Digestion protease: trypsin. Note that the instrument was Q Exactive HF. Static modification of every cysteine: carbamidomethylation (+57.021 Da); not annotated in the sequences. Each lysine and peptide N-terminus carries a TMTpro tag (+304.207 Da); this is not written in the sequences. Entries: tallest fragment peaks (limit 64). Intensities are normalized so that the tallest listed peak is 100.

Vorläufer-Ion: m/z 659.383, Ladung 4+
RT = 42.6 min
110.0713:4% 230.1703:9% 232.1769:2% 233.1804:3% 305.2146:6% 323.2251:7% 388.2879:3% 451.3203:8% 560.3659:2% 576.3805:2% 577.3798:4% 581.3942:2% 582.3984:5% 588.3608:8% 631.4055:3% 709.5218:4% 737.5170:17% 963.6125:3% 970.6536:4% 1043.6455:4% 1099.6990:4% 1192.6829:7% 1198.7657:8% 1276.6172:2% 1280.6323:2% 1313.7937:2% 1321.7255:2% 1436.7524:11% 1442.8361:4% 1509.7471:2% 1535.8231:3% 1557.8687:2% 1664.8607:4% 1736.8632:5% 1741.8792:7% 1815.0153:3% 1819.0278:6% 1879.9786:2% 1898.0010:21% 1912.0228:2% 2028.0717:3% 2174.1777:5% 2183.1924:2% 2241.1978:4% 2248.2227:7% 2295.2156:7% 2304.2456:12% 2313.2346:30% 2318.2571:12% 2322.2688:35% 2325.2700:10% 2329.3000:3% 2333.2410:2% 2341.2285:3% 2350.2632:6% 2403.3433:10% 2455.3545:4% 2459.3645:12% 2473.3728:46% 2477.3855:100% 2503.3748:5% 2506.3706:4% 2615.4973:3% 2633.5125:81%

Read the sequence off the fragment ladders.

Neutral precursor mass: 2633.503 Da, from m/z 659.383 at charge 4+.

The y-ion series, read from the C-terminus, with a start of 19.018 (water plus a proton):
y1 451.3203: +432.3025 = K(+304.21)
y3 970.6536: +519.3333 = a gap (could be K(+304.21) + S, in either order)
y4 1099.6990: +129.0454 = E
y5 1198.7657: +99.0667 = V
y6 1313.7937: +115.0280 = D
y7 1442.8361: +129.0424 = E
y8 1557.8687: +115.0326 = D
y(n) 1898.0010: +340.1323 = an unassigned stretch
Delta (MH+ - last y): 736.51 = K(+304.21) with the terminal +304.21

b ladder, starting at 1.007 for a proton, read from the N-terminus:
b1 737.5170: +736.5097 = K(+304.21) with the terminal +304.21
b3 963.6125: +226.0955 = a gap (could be E + P, in either order)
b5 1192.6829: +229.0704 = a gap (could be D + N, in either order)
b6 1321.7255: +129.0426 = E
b7 1436.7524: +115.0269 = D
b8 1535.8231: +99.0707 = V
b9 1664.8607: +129.0376 = E
MH+ less water exceeds the last b ion by 951.64, corresponding to an unassigned stretch

b 963.6125 plus y 1557.8687 differs from the neutral mass plus two protons by 114.04 = N

Sequence with mass gaps: K<226.0955>NDEDVE<519.3333>K.

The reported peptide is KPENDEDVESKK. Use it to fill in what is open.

The gap of 226.0955 is PE, calculated 226.095.
The gap of 519.3333 is SK(tmtpro), calculated 519.334.
Whole peptide: calculated 2633.502 Da, measured 2633.503.

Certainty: 99%
What each peak is:
305.2146	whole tag
451.3203	y1
709.5218	a1
737.5170	b1
963.6125	b3
970.6536	y3
1099.6990	y4
1192.6829	b5
1198.7657	y5
1313.7937	y6
1321.7255	b6
1436.7524	b7
1442.8361	y7
1535.8231	b8
1557.8687	y8
1664.8607	b9
1879.9786	y11-H2O
1898.0010	y11